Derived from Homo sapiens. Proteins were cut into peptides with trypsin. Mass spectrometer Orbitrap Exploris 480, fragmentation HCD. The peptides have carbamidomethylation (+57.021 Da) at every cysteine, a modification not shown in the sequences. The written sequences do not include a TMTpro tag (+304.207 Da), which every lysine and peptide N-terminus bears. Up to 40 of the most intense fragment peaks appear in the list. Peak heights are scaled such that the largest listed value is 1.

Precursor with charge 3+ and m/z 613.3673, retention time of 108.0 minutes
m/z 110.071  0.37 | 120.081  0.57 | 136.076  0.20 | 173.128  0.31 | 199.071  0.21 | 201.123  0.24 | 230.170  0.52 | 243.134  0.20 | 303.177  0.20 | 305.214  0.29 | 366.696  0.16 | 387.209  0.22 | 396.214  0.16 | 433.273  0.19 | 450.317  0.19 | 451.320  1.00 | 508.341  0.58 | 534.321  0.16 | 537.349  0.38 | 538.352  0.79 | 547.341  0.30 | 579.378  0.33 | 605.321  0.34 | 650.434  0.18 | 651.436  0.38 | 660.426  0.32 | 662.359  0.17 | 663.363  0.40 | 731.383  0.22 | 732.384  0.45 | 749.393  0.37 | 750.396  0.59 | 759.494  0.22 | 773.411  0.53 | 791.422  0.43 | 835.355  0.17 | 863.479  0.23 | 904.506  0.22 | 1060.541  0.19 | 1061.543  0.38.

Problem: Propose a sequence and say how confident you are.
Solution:
* GQDVSILEIAGK | 0.98

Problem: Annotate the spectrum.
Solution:
y1: 451.320
y2: 508.341
b5-H2O: 773.411
b5: 791.422
b3: 605.321
y3: 579.378
cleaved tag: 305.214
b6: 904.506

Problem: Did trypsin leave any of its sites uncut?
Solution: The peptide contains none.